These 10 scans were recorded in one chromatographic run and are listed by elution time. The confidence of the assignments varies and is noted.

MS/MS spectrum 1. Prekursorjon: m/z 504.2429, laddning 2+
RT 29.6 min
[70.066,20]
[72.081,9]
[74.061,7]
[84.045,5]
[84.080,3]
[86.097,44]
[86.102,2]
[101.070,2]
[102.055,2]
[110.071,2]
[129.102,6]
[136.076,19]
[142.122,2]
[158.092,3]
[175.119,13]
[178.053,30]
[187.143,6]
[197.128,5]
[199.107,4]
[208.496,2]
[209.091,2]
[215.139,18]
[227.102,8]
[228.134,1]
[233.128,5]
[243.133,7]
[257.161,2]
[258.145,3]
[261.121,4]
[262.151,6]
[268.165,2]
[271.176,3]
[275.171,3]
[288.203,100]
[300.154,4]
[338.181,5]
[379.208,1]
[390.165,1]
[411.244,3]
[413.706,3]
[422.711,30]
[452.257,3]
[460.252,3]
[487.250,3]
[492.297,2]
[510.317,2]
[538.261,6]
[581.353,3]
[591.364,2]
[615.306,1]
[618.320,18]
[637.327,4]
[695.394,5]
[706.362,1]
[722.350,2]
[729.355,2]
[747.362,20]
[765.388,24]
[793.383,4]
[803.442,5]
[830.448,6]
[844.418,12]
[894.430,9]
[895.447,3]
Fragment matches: 175.119 y1; 262.151 y2; 618.320 y5; 747.362 y6; 844.418 y7; 422.711 y7 2+; 261.121 b2; 390.165 b3; 158.092 y1-NH3; 729.355 y6-H2O; 413.706 y7-H2O 2+; 233.128 a2; 70.066 imm P; 84.045 imm E-H2O; 86.097 imm L/I; 102.055 imm E; 136.076 imm Y
Rank 1: YPELNESR (almost certain, 99%)
PTMs: none
Calculated mass: 1006.4720 Da
Share of listed intensity explained: 39%
Measured neutral mass: 1006.471 Da
Probably co-isolated: ITAFDANQK, 2+, precursor 504.26. Ions: 215.139 b2; 275.171 y2; 460.252 y4; 722.350 y6; 793.383 y7; 894.430 y8

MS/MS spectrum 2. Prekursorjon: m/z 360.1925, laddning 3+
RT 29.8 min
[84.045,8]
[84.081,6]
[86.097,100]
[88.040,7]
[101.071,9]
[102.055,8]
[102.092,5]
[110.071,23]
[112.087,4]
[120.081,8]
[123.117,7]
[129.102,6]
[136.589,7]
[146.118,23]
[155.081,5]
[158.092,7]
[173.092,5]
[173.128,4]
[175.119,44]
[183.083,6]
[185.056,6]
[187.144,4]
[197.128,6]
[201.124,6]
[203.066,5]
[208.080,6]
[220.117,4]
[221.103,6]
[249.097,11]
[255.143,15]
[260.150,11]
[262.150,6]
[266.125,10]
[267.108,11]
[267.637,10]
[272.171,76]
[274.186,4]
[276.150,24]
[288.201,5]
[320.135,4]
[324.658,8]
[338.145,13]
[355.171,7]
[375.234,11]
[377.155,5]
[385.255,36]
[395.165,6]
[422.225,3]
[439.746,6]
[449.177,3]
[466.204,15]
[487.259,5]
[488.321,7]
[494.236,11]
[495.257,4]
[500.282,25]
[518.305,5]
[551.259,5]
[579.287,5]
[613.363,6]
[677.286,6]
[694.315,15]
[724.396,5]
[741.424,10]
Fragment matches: 175.119 y1; 272.171 y2; 136.589 y2 2+; 385.255 y3; 500.282 y4; 613.363 y5; 741.424 y6; 439.746 y7 2+; 338.145 b3; 466.204 b4; 579.287 b5; 694.315 b6; 158.092 y1-NH3; 255.143 y2-NH3; 724.396 y6-NH3; 495.257 y8-H2O 2+; 320.135 b3-H2O; 449.177 b4-NH3; 677.286 b6-NH3; 173.092 a2; 249.097 int EH-H2O; 266.125 int HQ; 267.108 int EH; 377.155 int EHQ-H2O; 395.165 int EHQ; 494.236 int HQLD; 84.045 imm E-H2O; 86.097 imm L/I; 88.040 imm D; 101.071 imm Q; 102.055 imm E; 110.071 imm H; 112.087 imm R-NH3
Rank 1: AEHQLDLPR (almost certain, 99%)
PTMs: none
Calculated mass: 1077.5567 Da
Share of listed intensity explained: 70%
Measured neutral mass: 1077.556 Da

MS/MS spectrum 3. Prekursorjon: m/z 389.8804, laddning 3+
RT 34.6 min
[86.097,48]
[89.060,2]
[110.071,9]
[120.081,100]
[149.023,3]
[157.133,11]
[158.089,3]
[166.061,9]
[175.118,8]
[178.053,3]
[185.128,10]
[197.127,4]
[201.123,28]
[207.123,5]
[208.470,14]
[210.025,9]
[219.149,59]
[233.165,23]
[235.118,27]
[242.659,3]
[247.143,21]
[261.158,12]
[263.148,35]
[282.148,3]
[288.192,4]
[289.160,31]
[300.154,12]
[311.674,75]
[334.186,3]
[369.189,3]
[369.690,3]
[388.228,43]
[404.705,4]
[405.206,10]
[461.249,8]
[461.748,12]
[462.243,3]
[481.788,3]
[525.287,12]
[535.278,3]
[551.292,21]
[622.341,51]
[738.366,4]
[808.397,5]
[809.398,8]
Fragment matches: 175.118 y1; 289.160 y3; 388.228 y4; 525.287 y5; 263.148 y5 2+; 622.341 y6; 311.674 y6 2+; 369.189 y7 2+; 808.397 y8; 404.705 y8 2+; 461.249 y9 2+; 247.143 b2; 219.149 a2; 157.133 int LA-CO; 185.128 int LA; 207.123 int PH-CO; 233.165 int FL-CO; 235.118 int PH; 261.158 int FL; 300.154 int LAD; 334.186 int PHV; 86.097 imm L/I; 110.071 imm H; 120.081 imm F
Rank 1: VFLADPHVGGR (almost certain, 99%)
PTMs: none
Calculated mass: 1166.6196 Da
Share of listed intensity explained: 80%
Measured neutral mass: 1166.619 Da

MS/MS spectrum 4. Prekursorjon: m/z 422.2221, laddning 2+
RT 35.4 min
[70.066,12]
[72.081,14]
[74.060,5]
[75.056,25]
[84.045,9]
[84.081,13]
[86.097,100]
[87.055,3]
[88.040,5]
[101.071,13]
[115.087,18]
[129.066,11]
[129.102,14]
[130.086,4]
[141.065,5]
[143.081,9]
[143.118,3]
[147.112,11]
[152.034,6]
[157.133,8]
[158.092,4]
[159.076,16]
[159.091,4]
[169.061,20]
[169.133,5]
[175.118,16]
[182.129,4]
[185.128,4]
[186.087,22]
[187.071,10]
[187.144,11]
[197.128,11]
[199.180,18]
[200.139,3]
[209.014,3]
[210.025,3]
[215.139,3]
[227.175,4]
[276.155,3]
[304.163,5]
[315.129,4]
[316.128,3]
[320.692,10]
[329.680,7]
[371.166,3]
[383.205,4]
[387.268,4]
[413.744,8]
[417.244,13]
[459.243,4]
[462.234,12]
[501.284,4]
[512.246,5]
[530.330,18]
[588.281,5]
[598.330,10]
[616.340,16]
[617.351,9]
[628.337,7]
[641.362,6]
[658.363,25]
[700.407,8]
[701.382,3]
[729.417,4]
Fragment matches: 147.112 y1; 276.155 y2; 462.234 y3; 329.680 y5 2+; 186.087 b2; 129.102 y1-H2O; 130.086 y1-NH3; 169.061 b2-NH3; 158.092 a2; 383.205 int PVW; 512.246 int PVWE; 70.066 imm P; 72.081 imm V; 84.045 imm E-H2O; 84.081 imm K-NH3; 101.071 imm Q; 159.091 imm W
Rank 1: GQPVWEK (highly likely, 90%)
PTMs: none
Calculated mass: 842.4287 Da
Share of listed intensity explained: 27%
Measured neutral mass: 842.430 Da

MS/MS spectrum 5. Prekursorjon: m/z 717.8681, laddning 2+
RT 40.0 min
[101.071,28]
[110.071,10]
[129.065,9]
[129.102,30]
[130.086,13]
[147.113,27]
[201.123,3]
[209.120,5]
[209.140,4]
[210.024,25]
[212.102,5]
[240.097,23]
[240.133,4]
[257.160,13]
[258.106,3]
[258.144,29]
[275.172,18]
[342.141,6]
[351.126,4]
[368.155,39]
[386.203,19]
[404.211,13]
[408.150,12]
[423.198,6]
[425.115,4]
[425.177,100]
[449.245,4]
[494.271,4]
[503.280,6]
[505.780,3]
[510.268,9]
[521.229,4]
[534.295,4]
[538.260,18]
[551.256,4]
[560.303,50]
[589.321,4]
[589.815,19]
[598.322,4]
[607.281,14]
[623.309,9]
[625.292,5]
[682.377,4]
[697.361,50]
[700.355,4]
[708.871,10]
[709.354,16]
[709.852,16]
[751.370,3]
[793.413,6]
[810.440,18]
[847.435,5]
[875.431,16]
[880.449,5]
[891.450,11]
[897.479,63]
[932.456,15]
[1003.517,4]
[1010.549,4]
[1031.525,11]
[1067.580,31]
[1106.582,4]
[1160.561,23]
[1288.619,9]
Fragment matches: 147.113 y1; 275.172 y2; 404.211 y3; 503.280 y4; 560.303 y5; 697.361 y6; 810.440 y7; 897.479 y8; 449.245 y8 2+; 1010.549 y9; 505.780 y9 2+; 1067.580 y10; 534.295 y10 2+; 598.322 y11 2+; 240.097 b2; 368.155 b3; 425.177 b4; 538.260 b5; 625.292 b6; 875.431 b8; 932.456 b9; 1031.525 b10; 1160.561 b11; 1288.619 b12; 129.102 y1-H2O; 130.086 y1-NH3; 257.160 y2-H2O; 258.144 y2-NH3; 386.203 y3-H2O; 793.413 y7-NH3; 880.449 y8-NH3; 589.321 y11-H2O 2+; 589.815 y11-NH3 2+; 351.126 b3-NH3; 408.150 b4-NH3; 521.229 b5-NH3; 607.281 b6-H2O; 212.102 a2; 510.268 a5; 847.435 a8; 708.871 precursor-H2O 2+; 709.354 precursor-NH3 2+; 201.123 int LS; 258.106 int EQ; 423.198 int HGVE; 101.071 imm Q; 110.071 imm H; 709.852 precursor-NH3 2+ isotope
Rank 1: (pyro)-QQQGLSLHGVEQK (almost certain, 99%)
PTMs: cyclisation to pyroglutamate on the N-terminus
Calculated mass: 1433.7263 Da
Share of listed intensity explained: 89%
Measured neutral mass: 1433.722 Da

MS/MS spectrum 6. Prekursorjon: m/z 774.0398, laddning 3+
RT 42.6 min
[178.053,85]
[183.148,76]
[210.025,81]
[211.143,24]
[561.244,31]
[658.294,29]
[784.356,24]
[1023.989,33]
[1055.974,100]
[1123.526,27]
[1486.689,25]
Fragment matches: 784.356 y6; 1123.526 y9; 211.143 b2; 183.148 a2; 561.244 int PYYH; 658.294 int PPYYH
Rank 1: LPPYYHPGANSPEIEYM(ox)IGR (about even, 60%)
Measured neutral mass: 2319.098 Da

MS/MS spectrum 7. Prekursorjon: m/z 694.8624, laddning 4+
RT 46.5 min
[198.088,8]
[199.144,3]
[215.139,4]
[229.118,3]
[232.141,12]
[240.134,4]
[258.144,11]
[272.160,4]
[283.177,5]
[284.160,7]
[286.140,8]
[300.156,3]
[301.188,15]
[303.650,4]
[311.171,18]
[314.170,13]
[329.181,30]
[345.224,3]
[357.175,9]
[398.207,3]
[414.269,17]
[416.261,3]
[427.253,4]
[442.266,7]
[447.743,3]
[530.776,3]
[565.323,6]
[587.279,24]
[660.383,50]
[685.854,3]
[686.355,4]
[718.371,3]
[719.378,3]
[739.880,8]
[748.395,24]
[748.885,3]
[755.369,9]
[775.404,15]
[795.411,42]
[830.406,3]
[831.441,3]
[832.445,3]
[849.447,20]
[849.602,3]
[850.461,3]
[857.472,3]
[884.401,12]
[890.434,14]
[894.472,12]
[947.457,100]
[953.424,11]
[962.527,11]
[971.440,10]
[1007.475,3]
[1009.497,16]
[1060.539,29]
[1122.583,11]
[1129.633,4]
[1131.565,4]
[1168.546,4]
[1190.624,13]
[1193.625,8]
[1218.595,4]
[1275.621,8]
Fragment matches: 795.411 y7; 398.207 y7 2+; 894.472 y8; 447.743 y8 2+; 1009.497 y9; 1122.583 y10; 1193.625 y11; 739.880 y14 2+; 587.279 b5; 755.369 b7; 884.401 b8; 971.440 b9; 953.424 b9-H2O; 1168.546 b11-NH3; 272.160 int TIG; 286.140 int IGD; 300.156 int DLA; 357.175 int GDLA
Rank 1: RTEAEPAESLTIGDLAIDVPGHEVTR (highly likely, 90%)
PTMs: none
Calculated mass: 2775.4039 Da
Share of listed intensity explained: 28%
Measured neutral mass: 2775.420 Da
Probably co-isolated: IGSAIGDDPFALGR, 2+, precursor 694.86. Ions: 232.141 y2; 258.144 b3; 329.181 b4; 345.224 y3; 416.261 y4; 442.266 b5; 660.383 y6; 775.404 y7; 890.434 y8; 947.457 y9; 1060.539 y10; 1275.621 y13

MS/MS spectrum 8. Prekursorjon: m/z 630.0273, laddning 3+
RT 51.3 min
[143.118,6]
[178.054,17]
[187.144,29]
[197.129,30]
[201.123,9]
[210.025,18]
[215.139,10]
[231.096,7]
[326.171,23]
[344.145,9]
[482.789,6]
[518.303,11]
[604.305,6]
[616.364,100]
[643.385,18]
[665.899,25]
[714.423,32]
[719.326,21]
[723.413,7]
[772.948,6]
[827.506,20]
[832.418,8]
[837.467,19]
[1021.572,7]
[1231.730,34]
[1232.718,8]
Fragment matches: 643.385 y7; 714.423 y8; 827.506 y9; 482.789 y10 2+; 1231.730 y13; 616.364 y13 2+; 665.899 y14 2+; 723.413 y15 2+; 772.948 y16 2+; 837.467 y17 2+; 215.139 b2; 197.129 b2-H2O; 326.171 b3-H2O; 187.144 a2; 231.096 int TE; 344.145 int EVD; 518.303 int PLGHL
Rank 1: LTEVDVPLGHLAGALVAGR (almost certain, 99%)
PTMs: none
Calculated mass: 1887.0578 Da
Share of listed intensity explained: 79%
Measured neutral mass: 1887.060 Da

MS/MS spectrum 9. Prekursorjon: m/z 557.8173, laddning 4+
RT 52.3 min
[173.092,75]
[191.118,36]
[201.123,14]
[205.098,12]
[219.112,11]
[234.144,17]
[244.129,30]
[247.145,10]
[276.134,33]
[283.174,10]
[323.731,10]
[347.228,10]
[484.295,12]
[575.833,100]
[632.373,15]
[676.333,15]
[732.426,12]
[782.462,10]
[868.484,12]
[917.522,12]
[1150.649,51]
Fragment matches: 234.144 y2; 347.228 y3; 484.295 y4; 868.484 y8; 1150.649 y11; 575.833 y11 2+; 632.373 y12 2+; 732.426 y14 2+; 173.092 b2; 244.129 b3; 283.174 y5-H2O 2+; 191.118 int AF-CO; 201.123 int SL; 205.098 int FG; 219.112 int AF; 247.145 int FV; 276.134 int AFG
Rank 1: TAAFGAFVSLLPGKDGLVHISK (highly likely, 90%)
PTMs: none
Calculated mass: 2227.2365 Da
Share of listed intensity explained: 91%
Measured neutral mass: 2227.240 Da

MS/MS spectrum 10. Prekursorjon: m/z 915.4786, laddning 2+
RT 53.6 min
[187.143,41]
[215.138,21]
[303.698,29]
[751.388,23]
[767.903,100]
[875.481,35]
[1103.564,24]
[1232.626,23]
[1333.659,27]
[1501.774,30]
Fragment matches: 875.481 y9; 1232.626 y12; 1501.774 y15; 751.388 y15 2+; 215.138 b2; 187.143 a2
Rank 1: TINPATEEVLAEVGTASK (highly likely, 90%)
PTMs: none
Calculated mass: 1828.9418 Da
Share of listed intensity explained: 49%
Measured neutral mass: 1828.943 Da

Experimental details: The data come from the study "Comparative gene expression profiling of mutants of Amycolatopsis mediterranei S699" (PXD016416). Sampled organism(s): Amycolatopsis mediterranei S699. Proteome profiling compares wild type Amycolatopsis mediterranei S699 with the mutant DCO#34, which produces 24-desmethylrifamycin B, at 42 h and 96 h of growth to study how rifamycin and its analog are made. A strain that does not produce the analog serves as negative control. The sample: material: cells. The digesting enzyme was trypsin. Acquisition was done on Q Exactive.